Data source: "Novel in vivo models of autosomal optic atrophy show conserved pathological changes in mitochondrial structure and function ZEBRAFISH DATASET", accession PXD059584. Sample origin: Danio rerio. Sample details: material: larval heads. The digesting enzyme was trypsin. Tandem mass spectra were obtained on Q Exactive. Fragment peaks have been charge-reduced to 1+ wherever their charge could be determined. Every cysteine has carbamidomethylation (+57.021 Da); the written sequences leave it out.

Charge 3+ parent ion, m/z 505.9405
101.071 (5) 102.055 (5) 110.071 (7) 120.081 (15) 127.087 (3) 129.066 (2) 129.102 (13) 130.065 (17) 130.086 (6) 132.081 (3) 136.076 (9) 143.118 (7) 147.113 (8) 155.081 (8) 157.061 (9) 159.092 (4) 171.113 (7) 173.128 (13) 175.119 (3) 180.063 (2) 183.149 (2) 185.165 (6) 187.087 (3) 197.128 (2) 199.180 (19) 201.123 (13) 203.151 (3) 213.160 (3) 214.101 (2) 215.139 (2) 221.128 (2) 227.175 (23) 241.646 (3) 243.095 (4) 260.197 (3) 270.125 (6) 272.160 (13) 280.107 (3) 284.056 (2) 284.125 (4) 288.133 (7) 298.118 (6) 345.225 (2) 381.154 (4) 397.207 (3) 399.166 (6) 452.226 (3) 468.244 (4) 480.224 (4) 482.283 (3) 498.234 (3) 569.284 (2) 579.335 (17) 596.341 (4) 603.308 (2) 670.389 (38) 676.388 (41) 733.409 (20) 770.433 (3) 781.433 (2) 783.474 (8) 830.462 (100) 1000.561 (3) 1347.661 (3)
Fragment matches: 175.119 -> y1+; 345.225 -> y3+; 482.283 -> y4+; 241.646 -> y4++; 579.335 -> y5+; 676.388 -> y6+; 733.409 -> y7+; 830.462 -> y8+; 1000.561 -> y10+; 298.118 -> b2-H2O+; 399.166 -> b3-H2O+; 498.234 -> b4-H2O+; 102.055 -> a1+; 288.133 -> a2+; 127.087 -> int(PG-CO); 143.118 -> int(VA-CO); 155.081 -> int(PG); 171.113 -> int(VA); 173.128 -> int(TV-CO); 197.128 -> int(VP); 201.123 -> int(TV); 272.160 -> int(TVA); 110.071 -> immonium H; 159.092 -> immonium W
Matches: {"EWTVAVPGPPHGLR": "firm"}
Formula: C70H106N20O18
Share of listed intensity explained: 53%
Cleavages seen: 8 of 13
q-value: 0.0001
Protein: Myomesin 1A (skelemin) (myom1a, A0A8M1NUG4)
Measured neutral mass: 1514.800 Da